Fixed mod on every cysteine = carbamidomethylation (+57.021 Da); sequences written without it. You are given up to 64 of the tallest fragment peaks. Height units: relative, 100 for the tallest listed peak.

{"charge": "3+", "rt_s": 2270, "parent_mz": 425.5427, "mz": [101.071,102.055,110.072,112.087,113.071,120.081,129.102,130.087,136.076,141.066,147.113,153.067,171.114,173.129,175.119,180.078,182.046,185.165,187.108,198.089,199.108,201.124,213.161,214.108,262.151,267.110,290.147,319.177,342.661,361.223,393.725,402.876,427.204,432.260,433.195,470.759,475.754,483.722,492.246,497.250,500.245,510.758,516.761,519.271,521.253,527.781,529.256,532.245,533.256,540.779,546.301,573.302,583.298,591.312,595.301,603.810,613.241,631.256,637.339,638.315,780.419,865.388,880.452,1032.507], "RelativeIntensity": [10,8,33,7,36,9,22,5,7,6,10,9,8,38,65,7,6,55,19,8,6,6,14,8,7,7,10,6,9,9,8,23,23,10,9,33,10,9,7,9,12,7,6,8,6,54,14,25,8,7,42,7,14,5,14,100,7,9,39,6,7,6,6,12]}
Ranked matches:
1. TVQAM[Oxidation]HVDTTR | fairly confident, 90%
Molecular formula: C51H87N17O19S | Calculated monoisotopic mass: 1273.6085 Da | Bonds covered: 4 of 10 | Measured neutral mass: 1273.606 Da | Order not fixed by the main ion series: T1-V2, Q3-H6, D8-T10
Peak identities: 175.119 -> y1, 492.246 -> y4, 591.312 -> y5, 201.124 -> b2, 342.661 -> b6 2+, 573.302 -> y5-H2O, 173.129 -> a2, 101.071 -> imm Q, 110.072 -> imm H, 112.087 -> imm R-NH3

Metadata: The proteins were cleaved with trypsin. These are HCD spectra acquired on Orbitrap Exploris 480.